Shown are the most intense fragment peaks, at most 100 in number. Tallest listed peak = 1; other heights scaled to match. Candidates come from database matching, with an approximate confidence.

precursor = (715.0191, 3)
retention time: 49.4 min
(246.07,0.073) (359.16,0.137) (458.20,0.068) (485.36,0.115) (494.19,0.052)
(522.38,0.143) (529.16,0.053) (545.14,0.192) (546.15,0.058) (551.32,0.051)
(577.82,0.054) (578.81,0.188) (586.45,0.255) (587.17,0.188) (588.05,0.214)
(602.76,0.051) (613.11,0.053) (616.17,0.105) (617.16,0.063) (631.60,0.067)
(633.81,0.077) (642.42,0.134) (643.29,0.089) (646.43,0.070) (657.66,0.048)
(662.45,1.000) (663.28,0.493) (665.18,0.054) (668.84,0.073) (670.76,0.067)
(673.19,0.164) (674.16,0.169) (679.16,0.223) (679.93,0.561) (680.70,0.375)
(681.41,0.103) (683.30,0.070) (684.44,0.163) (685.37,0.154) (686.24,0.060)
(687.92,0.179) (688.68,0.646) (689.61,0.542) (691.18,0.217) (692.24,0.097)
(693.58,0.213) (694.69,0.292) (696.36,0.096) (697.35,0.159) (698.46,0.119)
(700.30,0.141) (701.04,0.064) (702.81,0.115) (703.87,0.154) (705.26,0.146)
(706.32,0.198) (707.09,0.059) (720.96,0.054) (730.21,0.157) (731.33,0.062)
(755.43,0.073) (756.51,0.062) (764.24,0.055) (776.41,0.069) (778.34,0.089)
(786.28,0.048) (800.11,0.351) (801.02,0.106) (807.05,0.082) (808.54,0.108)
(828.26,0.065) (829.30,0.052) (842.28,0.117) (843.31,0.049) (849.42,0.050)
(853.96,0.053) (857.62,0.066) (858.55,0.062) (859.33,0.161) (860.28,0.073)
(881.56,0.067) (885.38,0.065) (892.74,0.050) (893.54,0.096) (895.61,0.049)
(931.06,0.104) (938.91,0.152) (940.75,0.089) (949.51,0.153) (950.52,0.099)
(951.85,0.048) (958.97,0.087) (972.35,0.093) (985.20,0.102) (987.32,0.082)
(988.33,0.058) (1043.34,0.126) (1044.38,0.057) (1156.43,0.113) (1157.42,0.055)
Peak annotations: y2 = 246.07 | y3 = 359.16 | b10^2+ = 522.38 | y5 = 545.14 | y5 M+1 = 546.15 | b11^2+ = 578.81 | y11^2+ = 586.45 | b5 = 588.05 | y6 = 616.17 | y7 = 730.21 | y7 M+1 = 731.33 | b14^2+ = 764.24 | y15^2+ = 778.34 | b15^2+ = 800.11 | y8-NH3 or b8-NH3 = 842.28 | y8 or b8 = 859.33 | b18^2+ = 949.51 | b9 = 972.35 | b19^2+ = 985.20 | y9 = 987.32 | y9 M+1 = 988.33 | b10 = 1043.34 | b10 M+1 = 1044.38 | b11 = 1156.43 | b11 M+1 = 1157.42
What it could be:
- IADQC(cam)PSSLAIQENAN(deam)ALAR [0.95]
Mods: carbamidomethylation on C5 and deamidation on N16
Molecular formula: C88H147N27O33S
Monoisotopic mass: 2142.0375 Da
Error: -1.0 ppm
Share of listed intensity explained: 24%
Cleavages seen: 10 of 19
Observed mass: 2142.035 Da
Residues whose order the peaks leave open: I1-C5, P6-L9, Q12-E13, N16-A17

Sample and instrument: Proteins were subjected to digestion with trypsin. Fragmentation type: CID. Expect fragment mass errors of up to 0.5 m/z.